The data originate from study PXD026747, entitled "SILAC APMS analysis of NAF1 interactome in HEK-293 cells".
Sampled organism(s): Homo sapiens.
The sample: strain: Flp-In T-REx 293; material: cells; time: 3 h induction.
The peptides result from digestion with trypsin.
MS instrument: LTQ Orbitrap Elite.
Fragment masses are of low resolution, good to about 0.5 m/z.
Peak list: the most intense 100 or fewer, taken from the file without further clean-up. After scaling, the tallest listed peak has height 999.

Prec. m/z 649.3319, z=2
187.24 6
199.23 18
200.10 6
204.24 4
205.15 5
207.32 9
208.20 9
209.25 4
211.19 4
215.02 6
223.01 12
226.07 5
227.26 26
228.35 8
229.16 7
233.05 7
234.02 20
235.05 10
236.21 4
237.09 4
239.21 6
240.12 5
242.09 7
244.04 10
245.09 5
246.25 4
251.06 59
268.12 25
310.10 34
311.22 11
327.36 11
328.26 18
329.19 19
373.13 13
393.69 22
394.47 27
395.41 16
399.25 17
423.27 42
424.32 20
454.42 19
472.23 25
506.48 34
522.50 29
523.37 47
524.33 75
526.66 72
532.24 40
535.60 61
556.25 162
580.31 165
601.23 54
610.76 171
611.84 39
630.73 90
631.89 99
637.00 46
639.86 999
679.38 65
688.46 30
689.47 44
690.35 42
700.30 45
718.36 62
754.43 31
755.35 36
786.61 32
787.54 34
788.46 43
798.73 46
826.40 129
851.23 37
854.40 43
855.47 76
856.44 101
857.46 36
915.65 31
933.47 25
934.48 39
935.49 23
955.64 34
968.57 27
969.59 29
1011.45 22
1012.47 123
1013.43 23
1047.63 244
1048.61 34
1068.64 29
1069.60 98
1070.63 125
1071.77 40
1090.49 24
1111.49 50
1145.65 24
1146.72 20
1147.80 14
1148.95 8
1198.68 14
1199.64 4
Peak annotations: y5 523.37 | y6 580.31 | y7 679.38 | y8 826.40 | y10 1012.47 | y11 1111.49 | y11++ 556.25 | b5 472.23 | b7 718.36 | b11 1090.49 | b3-H2O 268.12 | b6-H2O 601.23 | b7-H2O 700.30 | a10 933.47 | precursor-H2O++ 639.86 | y10 13C 1013.43
Putative IDs: {"VSVGEFVGEGEGK[+4.0251]": "very strong, 99%"}
Calculated monoisotopic mass: 1296.6500 Da
Bond coverage: 7 of 12
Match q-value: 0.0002
Source protein: Double-stranded RNA-binding protein Staufen homolog 1 (STAU1, O95793)
Residues: 220-232
Taxon: Homo sapiens
Order taken from the database: V1-S2, G4-E5, E9-E11, G12-K13